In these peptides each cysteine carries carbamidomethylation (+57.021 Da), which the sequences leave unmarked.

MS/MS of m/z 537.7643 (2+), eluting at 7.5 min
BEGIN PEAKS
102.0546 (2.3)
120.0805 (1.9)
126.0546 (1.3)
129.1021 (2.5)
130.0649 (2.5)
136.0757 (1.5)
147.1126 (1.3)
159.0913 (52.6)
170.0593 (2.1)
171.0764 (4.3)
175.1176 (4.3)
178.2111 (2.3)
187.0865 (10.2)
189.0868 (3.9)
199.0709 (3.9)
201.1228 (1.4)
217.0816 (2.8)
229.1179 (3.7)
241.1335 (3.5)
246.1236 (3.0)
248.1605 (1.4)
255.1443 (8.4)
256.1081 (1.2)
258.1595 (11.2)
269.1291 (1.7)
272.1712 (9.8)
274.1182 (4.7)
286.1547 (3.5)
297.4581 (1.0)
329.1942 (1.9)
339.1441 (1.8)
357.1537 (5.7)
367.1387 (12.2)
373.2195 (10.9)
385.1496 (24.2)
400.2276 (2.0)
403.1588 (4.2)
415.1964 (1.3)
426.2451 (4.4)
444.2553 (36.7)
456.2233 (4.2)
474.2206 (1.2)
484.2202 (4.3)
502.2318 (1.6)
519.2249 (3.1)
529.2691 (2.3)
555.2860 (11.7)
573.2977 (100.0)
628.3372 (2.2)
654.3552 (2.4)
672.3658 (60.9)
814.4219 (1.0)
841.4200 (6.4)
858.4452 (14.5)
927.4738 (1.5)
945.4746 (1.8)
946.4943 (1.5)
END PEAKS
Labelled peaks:
102.0546 → a1
159.0913 → immonium W
175.1176 → y1
189.0868 → a2
199.0709 → b2-H2O
201.1228 → int. VE-CO
217.0816 → b2
229.1179 → int. VE
246.1236 → int. SW-CO
255.1443 → y2-NH3
256.1081 → int. SW-H2O
258.1595 → int. WV-CO
272.1712 → y2
274.1182 → int. SW
286.1547 → int. WV
373.2195 → y3
385.1496 → b3-H2O
403.1588 → b3
415.1964 → int. WVE
426.2451 → y4-H2O
444.2553 → y4
484.2202 → b4-H2O
502.2318 → b4
555.2860 → y5-H2O
573.2977 → y5
654.3552 → y6-H2O
672.3658 → y6
841.4200 → y7-NH3
858.4452 → y7
927.4738 → y8-H2O
945.4746 → y8
Best candidate: ESWVEATPR, probability 99%
Mods: none; Molecular formula: C47H71N13O16; Theoretical neutral mass: 1073.5142 Da; Error: -0.1 ppm; Backbone bonds with an ion: 8 of 8; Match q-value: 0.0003; Residues whose order the peaks leave open: none

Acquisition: Digest: trypsin. Instrument | Orbitrap Fusion Lumos.